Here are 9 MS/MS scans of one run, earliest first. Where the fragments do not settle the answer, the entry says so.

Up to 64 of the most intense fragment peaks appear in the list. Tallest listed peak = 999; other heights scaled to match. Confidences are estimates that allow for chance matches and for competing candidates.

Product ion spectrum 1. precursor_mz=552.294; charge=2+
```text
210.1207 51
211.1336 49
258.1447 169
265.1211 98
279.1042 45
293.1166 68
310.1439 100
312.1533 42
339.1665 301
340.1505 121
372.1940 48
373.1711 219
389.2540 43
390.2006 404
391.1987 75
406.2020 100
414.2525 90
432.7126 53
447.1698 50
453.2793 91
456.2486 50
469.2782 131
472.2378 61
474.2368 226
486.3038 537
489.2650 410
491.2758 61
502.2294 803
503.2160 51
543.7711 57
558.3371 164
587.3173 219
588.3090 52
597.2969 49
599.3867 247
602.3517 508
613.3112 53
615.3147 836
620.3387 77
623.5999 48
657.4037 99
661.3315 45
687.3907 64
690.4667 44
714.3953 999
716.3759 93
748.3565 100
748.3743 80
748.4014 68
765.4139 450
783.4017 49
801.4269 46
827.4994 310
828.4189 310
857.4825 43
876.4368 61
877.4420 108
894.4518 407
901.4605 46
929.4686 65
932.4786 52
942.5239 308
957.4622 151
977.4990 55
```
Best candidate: not identified
Neutral mass: 1102.573 Da

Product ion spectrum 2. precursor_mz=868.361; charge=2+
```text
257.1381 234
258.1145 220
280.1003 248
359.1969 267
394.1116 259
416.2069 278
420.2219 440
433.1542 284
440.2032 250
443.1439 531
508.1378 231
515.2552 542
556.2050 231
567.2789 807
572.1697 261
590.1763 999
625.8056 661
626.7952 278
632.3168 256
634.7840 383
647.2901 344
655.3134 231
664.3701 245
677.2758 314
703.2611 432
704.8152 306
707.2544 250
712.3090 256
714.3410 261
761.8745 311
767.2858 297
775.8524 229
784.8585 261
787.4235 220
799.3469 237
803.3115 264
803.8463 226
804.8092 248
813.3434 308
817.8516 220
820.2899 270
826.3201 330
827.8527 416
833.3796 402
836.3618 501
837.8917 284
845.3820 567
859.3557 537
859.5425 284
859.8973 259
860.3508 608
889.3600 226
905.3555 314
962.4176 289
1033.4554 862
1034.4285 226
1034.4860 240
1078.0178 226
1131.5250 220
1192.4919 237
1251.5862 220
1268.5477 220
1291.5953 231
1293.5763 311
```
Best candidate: unassigned
Neutral mass: 1734.707 Da

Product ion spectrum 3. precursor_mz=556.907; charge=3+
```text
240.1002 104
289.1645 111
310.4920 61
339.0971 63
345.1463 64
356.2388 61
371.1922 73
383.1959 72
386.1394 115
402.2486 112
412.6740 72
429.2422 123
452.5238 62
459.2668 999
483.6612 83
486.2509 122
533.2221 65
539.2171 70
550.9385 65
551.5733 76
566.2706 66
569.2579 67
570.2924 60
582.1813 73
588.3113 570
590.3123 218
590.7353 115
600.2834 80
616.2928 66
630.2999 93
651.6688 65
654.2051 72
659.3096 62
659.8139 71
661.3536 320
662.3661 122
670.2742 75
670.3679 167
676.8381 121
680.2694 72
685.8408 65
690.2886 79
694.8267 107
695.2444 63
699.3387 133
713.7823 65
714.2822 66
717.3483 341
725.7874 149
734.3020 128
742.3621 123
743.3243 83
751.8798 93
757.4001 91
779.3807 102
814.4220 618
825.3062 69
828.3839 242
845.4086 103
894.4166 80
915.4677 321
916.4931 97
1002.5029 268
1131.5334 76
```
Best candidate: AIEQSIEQEEGLNR + an iron(III) ion in place of three protons (+52.911 Da) (site open), probability 90%
Neutral mass: 1667.699 Da
Matched peaks:
```text
240.1002 104 unassigned
289.1645 111 y2
310.4920 61 unassigned
339.0971 63 unassigned
345.1463 64 unassigned
356.2388 61 unassigned
371.1922 73 internal-IEQ
383.1959 72 unassigned
386.1394 115 unassigned
402.2486 112 y3
412.6740 72 unassigned
429.2422 123 unassigned
452.5238 62 unassigned
459.2668 999 y4
483.6612 83 unassigned
486.2509 122 unassigned
533.2221 65 unassigned
539.2171 70 unassigned
550.9385 65 unassigned
551.5733 76 unassigned
566.2706 66 unassigned
569.2579 67 unassigned
570.2924 60 y5-H2O
582.1813 73 b5
588.3113 570 y5
590.3123 218 unassigned
590.7353 115 unassigned
600.2834 80 unassigned
616.2928 66 unassigned
630.2999 93 unassigned
651.6688 65 unassigned
654.2051 72 unassigned
659.3096 62 unassigned
659.8139 71 unassigned
661.3536 320 unassigned
662.3661 122 unassigned
670.2742 75 unassigned
670.3679 167 unassigned
676.8381 121 unassigned
680.2694 72 unassigned
685.8408 65 unassigned
690.2886 79 unassigned
694.8267 107 unassigned
695.2444 63 b6
699.3387 133 y6-H2O
713.7823 65 unassigned
714.2822 66 unassigned
717.3483 341 y6
725.7874 149 unassigned
734.3020 128 unassigned
742.3621 123 unassigned
743.3243 83 unassigned
751.8798 93 unassigned
757.4001 91 unassigned
779.3807 102 unassigned
814.4220 618 unassigned
825.3062 69 unassigned
828.3839 242 y7-NH3
845.4086 103 y7
894.4166 80 unassigned
915.4677 321 unassigned
916.4931 97 unassigned
1002.5029 268 unassigned
1131.5334 76 unassigned
```

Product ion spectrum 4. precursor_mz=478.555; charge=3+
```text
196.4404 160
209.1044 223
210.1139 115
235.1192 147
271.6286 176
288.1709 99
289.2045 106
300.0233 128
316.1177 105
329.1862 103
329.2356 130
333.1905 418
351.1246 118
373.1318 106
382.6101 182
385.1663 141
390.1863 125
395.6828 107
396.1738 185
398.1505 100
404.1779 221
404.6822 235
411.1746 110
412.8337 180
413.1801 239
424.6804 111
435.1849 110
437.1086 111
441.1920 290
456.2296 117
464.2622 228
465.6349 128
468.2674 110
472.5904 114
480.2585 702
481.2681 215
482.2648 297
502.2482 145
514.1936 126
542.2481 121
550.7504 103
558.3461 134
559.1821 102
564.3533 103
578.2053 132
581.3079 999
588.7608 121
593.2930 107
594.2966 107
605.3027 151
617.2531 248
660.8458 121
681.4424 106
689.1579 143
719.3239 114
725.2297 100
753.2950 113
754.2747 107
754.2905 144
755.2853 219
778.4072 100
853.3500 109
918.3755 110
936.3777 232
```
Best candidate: AHTMT(-h2o)DDVTFWK, probability 30% / AHTMTD(-h2o)DVTFWK, probability 25% / AHTMTDD(-h2o)VTFWK, probability 25%
Localization is not certain.
Neutral mass: 1432.643 Da
Matched peaks for the first candidate:
```text
196.4404 160 unassigned
209.1044 223 b2
210.1139 115 unassigned
235.1192 147 unassigned
271.6286 176 unassigned
288.1709 99 unassigned
289.2045 106 unassigned
300.0233 128 unassigned
316.1177 105 unassigned
329.1862 103 unassigned
329.2356 130 unassigned
333.1905 418 y2
351.1246 118 unassigned
373.1318 106 unassigned
382.6101 182 unassigned
385.1663 141 unassigned
390.1863 125 unassigned
395.6828 107 unassigned
396.1738 185 unassigned
398.1505 100 unassigned
404.1779 221 unassigned
404.6822 235 unassigned
411.1746 110 unassigned
412.8337 180 unassigned
413.1801 239 unassigned
424.6804 111 unassigned
435.1849 110 unassigned
437.1086 111 unassigned
441.1920 290 b4
456.2296 117 unassigned
464.2622 228 unassigned
465.6349 128 unassigned
468.2674 110 unassigned
472.5904 114 unassigned
480.2585 702 y3
481.2681 215 unassigned
482.2648 297 unassigned
502.2482 145 unassigned
514.1936 126 unassigned
542.2481 121 unassigned
550.7504 103 unassigned
558.3461 134 unassigned
559.1821 102 unassigned
564.3533 103 unassigned
578.2053 132 unassigned
581.3079 999 y4
588.7608 121 unassigned
593.2930 107 unassigned
594.2966 107 unassigned
605.3027 151 unassigned
617.2531 248 unassigned
660.8458 121 unassigned
681.4424 106 unassigned
689.1579 143 unassigned
719.3239 114 unassigned
725.2297 100 unassigned
753.2950 113 unassigned
754.2747 107 b7
754.2905 144 unassigned
755.2853 219 unassigned
778.4072 100 unassigned
853.3500 109 b8
918.3755 110 unassigned
936.3777 232 b9-H2O
```

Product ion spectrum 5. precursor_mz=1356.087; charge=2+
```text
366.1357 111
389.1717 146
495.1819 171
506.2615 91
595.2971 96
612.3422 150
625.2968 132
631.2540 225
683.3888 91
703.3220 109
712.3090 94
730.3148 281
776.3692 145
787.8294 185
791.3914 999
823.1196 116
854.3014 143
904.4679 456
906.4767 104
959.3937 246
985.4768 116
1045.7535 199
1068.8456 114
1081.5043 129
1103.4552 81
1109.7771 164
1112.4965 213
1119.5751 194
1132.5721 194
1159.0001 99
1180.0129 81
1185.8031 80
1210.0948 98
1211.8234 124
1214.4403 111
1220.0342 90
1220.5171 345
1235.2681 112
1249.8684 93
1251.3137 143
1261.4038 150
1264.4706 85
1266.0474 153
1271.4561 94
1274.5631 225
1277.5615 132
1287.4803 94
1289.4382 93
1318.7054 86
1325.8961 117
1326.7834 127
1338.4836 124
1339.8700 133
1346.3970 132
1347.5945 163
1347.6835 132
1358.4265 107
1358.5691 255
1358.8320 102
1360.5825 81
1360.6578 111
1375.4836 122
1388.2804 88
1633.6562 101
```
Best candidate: GTNPC(pam)SVNN(deam)GDC(pam)SQLC(pam)LPTSETTR, probability 80% / GTNPC(pam)SVN(deam)NGDC(pam)SQLC(pam)LPTSETTR, probability 5%
Localization is not certain.
Neutral mass: 2710.159 Da
Matched peaks for the first candidate:
```text
366.1357 111 unassigned
389.1717 146 unassigned
495.1819 171 unassigned
506.2615 91 y4
595.2971 96 unassigned
612.3422 150 unassigned
625.2968 132 unassigned
631.2540 225 b6
683.3888 91 unassigned
703.3220 109 unassigned
712.3090 94 b7-H2O
730.3148 281 b7
776.3692 145 unassigned
787.8294 185 unassigned
791.3914 999 y7
823.1196 116 unassigned
854.3014 143 unassigned
904.4679 456 y8
906.4767 104 unassigned
959.3937 246 b9
985.4768 116 unassigned
1045.7535 199 unassigned
1068.8456 114 unassigned
1081.5043 129 unassigned
1103.4552 81 unassigned
1109.7771 164 unassigned
1112.4965 213 unassigned
1119.5751 194 unassigned
1132.5721 194 unassigned
1159.0001 99 unassigned
1180.0129 81 unassigned
1185.8031 80 unassigned
1210.0948 98 unassigned
1211.8234 124 unassigned
1214.4403 111 unassigned
1220.0342 90 y21++
1220.5171 345 unassigned
1235.2681 112 unassigned
1249.8684 93 unassigned
1251.3137 143 unassigned
1261.4038 150 unassigned
1264.4706 85 unassigned
1266.0474 153 unassigned
1271.4561 94 unassigned
1274.5631 225 unassigned
1277.5615 132 unassigned
1287.4803 94 b12-H2O
1289.4382 93 unassigned
1318.7054 86 unassigned
1325.8961 117 unassigned
1326.7834 127 unassigned
1338.4836 124 unassigned
1339.8700 133 unassigned
1346.3970 132 unassigned
1347.5945 163 prec-NH3++
1347.6835 132 unassigned
1358.4265 107 unassigned
1358.5691 255 unassigned
1358.8320 102 unassigned
1360.5825 81 unassigned
1360.6578 111 unassigned
1375.4836 122 b13-NH3
1388.2804 88 unassigned
1633.6562 101 b15
```

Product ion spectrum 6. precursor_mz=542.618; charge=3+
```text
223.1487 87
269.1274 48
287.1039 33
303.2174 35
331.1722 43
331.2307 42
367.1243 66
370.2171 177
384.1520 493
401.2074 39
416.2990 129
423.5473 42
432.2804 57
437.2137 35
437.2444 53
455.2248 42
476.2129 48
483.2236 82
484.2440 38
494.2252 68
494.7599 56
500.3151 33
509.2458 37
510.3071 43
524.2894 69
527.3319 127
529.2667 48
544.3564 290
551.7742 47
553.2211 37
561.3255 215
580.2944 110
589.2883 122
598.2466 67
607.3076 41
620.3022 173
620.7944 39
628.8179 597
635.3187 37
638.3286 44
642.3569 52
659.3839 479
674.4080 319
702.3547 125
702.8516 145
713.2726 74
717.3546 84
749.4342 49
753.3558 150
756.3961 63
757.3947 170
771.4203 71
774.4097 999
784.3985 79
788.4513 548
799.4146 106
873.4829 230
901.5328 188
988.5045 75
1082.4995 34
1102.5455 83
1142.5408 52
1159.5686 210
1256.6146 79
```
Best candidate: not identified
Neutral mass: 1624.832 Da

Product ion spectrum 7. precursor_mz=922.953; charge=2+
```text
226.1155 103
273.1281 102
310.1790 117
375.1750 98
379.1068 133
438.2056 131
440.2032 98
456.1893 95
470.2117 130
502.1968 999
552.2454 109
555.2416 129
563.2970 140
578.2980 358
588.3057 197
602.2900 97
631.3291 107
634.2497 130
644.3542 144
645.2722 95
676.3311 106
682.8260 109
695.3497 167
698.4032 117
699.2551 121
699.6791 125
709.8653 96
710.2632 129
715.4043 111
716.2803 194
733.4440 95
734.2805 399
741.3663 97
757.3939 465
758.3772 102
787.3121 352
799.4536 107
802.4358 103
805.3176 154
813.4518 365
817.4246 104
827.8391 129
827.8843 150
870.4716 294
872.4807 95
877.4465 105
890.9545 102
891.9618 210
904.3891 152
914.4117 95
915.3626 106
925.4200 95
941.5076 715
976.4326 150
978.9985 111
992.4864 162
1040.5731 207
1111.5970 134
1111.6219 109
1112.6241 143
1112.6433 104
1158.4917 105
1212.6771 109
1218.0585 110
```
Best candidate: (fo)-LMNDMTAVALNYGIYK, probability 90%
Elemental formula: C82H129N19O25S2
Monoisotopic mass: 1843.8848 Da
Neutral mass: 1843.891 Da
Order not shown by the fragments: L1-M2, N3-D4, N11-I14, Y15-K16
Matched peaks:
```text
226.1155 103 unassigned
273.1281 102 b2
310.1790 117 y2
375.1750 98 unassigned
379.1068 133 unassigned
438.2056 131 unassigned
440.2032 98 unassigned
456.1893 95 unassigned
470.2117 130 unassigned
502.1968 999 b4
552.2454 109 unassigned
555.2416 129 unassigned
563.2970 140 unassigned
578.2980 358 unassigned
588.3057 197 unassigned
602.2900 97 unassigned
631.3291 107 unassigned
634.2497 130 unassigned
644.3542 144 unassigned
645.2722 95 unassigned
676.3311 106 unassigned
682.8260 109 unassigned
695.3497 167 unassigned
698.4032 117 unassigned
699.2551 121 unassigned
699.6791 125 unassigned
709.8653 96 unassigned
710.2632 129 unassigned
715.4043 111 unassigned
716.2803 194 b6-H2O
733.4440 95 unassigned
734.2805 399 b6
741.3663 97 unassigned
757.3939 465 y6
758.3772 102 unassigned
787.3121 352 b7-H2O
799.4536 107 unassigned
802.4358 103 unassigned
805.3176 154 b7
813.4518 365 unassigned
817.4246 104 unassigned
827.8391 129 unassigned
827.8843 150 unassigned
870.4716 294 y7
872.4807 95 unassigned
877.4465 105 unassigned
890.9545 102 unassigned
891.9618 210 unassigned
904.3891 152 b8
914.4117 95 unassigned
915.3626 106 unassigned
925.4200 95 unassigned
941.5076 715 y8
976.4326 150 unassigned
978.9985 111 unassigned
992.4864 162 unassigned
1040.5731 207 y9
1111.5970 134 unassigned
1111.6219 109 y10
1112.6241 143 y10 13C
1112.6433 104 unassigned
1158.4917 105 unassigned
1212.6771 109 y11
1218.0585 110 unassigned
```

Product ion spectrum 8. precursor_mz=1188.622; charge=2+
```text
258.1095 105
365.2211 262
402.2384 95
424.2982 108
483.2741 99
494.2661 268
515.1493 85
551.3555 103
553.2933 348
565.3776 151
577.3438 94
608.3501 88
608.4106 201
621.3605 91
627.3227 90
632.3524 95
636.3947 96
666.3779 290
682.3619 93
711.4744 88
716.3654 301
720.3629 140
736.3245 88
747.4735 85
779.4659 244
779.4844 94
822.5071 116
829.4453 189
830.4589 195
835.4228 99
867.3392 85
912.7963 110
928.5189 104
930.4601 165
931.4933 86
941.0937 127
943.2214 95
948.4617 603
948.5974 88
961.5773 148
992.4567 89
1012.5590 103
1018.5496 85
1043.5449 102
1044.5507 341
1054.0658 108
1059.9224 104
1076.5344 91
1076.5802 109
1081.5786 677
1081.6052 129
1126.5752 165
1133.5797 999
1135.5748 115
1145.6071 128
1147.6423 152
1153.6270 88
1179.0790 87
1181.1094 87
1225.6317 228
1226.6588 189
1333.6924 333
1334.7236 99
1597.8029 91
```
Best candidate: DVPIGAIIC(triox)ITVGKPEDIEAFK, probability 90%
Elemental formula: C106H174N24O35S
Monoisotopic mass: 2375.2294 Da
Neutral mass: 2375.229 Da
Order not shown by the fragments: D1-V2, P3-A6, T11-V12, P15-I18, A20-K22
Matched peaks:
```text
258.1095 105 unassigned
365.2211 262 y3
402.2384 95 unassigned
424.2982 108 unassigned
483.2741 99 unassigned
494.2661 268 y4
515.1493 85 unassigned
551.3555 103 unassigned
553.2933 348 b6
565.3776 151 unassigned
577.3438 94 unassigned
608.3501 88 unassigned
608.4106 201 unassigned
621.3605 91 unassigned
627.3227 90 unassigned
632.3524 95 unassigned
636.3947 96 unassigned
666.3779 290 b7
682.3619 93 unassigned
711.4744 88 unassigned
716.3654 301 unassigned
720.3629 140 unassigned
736.3245 88 unassigned
747.4735 85 unassigned
779.4659 244 b8
779.4844 94 unassigned
822.5071 116 unassigned
829.4453 189 unassigned
830.4589 195 unassigned
835.4228 99 unassigned
867.3392 85 unassigned
912.7963 110 unassigned
928.5189 104 unassigned
930.4601 165 b9
931.4933 86 unassigned
941.0937 127 unassigned
943.2214 95 unassigned
948.4617 603 y8
948.5974 88 unassigned
961.5773 148 unassigned
992.4567 89 unassigned
1012.5590 103 unassigned
1018.5496 85 unassigned
1043.5449 102 b10
1044.5507 341 unassigned
1054.0658 108 unassigned
1059.9224 104 unassigned
1076.5344 91 unassigned
1076.5802 109 y9
1081.5786 677 y20++
1081.6052 129 unassigned
1126.5752 165 b11-H2O
1133.5797 999 y10
1135.5748 115 unassigned
1145.6071 128 unassigned
1147.6423 152 unassigned
1153.6270 88 unassigned
1179.0790 87 unassigned
1181.1094 87 unassigned
1225.6317 228 b12-H2O
1226.6588 189 unassigned
1333.6924 333 y12
1334.7236 99 unassigned
1597.8029 91 y14
```

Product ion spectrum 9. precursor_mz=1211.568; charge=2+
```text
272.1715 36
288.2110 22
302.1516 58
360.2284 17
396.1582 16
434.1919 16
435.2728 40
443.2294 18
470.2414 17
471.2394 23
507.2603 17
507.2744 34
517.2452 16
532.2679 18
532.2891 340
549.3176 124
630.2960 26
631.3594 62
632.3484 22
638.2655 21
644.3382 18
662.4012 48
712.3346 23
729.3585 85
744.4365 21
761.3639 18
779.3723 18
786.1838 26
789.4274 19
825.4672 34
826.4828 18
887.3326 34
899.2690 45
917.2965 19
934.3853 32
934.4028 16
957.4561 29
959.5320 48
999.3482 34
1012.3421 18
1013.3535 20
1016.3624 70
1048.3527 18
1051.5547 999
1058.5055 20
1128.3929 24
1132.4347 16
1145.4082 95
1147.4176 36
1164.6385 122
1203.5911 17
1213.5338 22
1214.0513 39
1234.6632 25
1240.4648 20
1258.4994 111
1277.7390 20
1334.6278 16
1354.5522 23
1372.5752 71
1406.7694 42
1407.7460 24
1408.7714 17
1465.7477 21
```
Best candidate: VFIM(ox)DNC(triox)EELIPEYLNFIR, probability 85%
Elemental formula: C108H164N24O35S2
Monoisotopic mass: 2421.1232 Da
Neutral mass: 2421.121 Da
Order not shown by the fragments: V1-I3, D5-C7, P12-E13, F17-R19
Matched peaks:
```text
272.1715 36 unassigned
288.2110 22 unassigned
302.1516 58 unassigned
360.2284 17 b3
396.1582 16 unassigned
434.1919 16 unassigned
435.2728 40 y3
443.2294 18 unassigned
470.2414 17 unassigned
471.2394 23 unassigned
507.2603 17 b4
507.2744 34 unassigned
517.2452 16 unassigned
532.2679 18 unassigned
532.2891 340 y4-NH3
549.3176 124 y4
630.2960 26 unassigned
631.3594 62 unassigned
632.3484 22 unassigned
638.2655 21 unassigned
644.3382 18 unassigned
662.4012 48 y5
712.3346 23 unassigned
729.3585 85 unassigned
744.4365 21 unassigned
761.3639 18 unassigned
779.3723 18 unassigned
786.1838 26 unassigned
789.4274 19 unassigned
825.4672 34 y6
826.4828 18 unassigned
887.3326 34 b7
899.2690 45 unassigned
917.2965 19 unassigned
934.3853 32 unassigned
934.4028 16 unassigned
957.4561 29 unassigned
959.5320 48 unassigned
999.3482 34 b8-NH3
1012.3421 18 unassigned
1013.3535 20 unassigned
1016.3624 70 b8
1048.3527 18 unassigned
1051.5547 999 y8
1058.5055 20 unassigned
1128.3929 24 b9-NH3
1132.4347 16 unassigned
1145.4082 95 b9
1147.4176 36 unassigned
1164.6385 122 y9
1203.5911 17 unassigned
1213.5338 22 unassigned
1214.0513 39 unassigned
1234.6632 25 unassigned
1240.4648 20 b10-H2O
1258.4994 111 b10
1277.7390 20 y10
1334.6278 16 unassigned
1354.5522 23 b11-NH3
1372.5752 71 unassigned
1406.7694 42 y11
1407.7460 24 unassigned
1408.7714 17 unassigned
1465.7477 21 unassigned
```

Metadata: Organism of origin: Homo sapiens. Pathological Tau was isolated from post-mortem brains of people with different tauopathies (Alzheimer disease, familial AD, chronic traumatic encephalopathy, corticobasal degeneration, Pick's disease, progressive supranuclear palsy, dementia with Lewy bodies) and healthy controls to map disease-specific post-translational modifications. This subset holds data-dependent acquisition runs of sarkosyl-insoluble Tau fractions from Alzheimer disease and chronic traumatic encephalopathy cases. The sample: material: cerebral cortex; clinical group: chronic traumatic encephalopathy; extract: sarkosyl-insoluble fraction. Protease used: trypsin. Instrument = timsTOF Pro.